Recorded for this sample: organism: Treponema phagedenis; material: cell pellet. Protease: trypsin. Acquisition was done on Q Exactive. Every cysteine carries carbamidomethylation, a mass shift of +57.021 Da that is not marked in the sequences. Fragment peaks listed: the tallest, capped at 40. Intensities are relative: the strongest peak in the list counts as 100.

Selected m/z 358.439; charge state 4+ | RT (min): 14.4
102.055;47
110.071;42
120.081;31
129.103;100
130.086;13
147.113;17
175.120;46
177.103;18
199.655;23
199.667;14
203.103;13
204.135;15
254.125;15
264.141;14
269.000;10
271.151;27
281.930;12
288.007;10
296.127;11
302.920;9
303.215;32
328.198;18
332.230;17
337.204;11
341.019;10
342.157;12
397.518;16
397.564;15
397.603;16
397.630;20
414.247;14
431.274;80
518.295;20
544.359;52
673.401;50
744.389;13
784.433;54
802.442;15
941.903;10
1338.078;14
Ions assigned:
ion	m/z
y3	431.274
y6-H2O	784.433
y4	544.359
y5	673.401
immonium E	102.055
y1	175.120
y2	303.215
b2	271.151
y5-H2O++	328.198
y6	802.442
b2-NH3	254.125
y3-NH3	414.247
y5++	337.204
Assignment: NRQETEEIQKR
Estimated confidence: 0.99
Alternatives: none close
Modifications: none
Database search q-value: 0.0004
Observed mass: 1429.727 Da
Residues whose order the peaks leave open: N1-R2, Q3-T5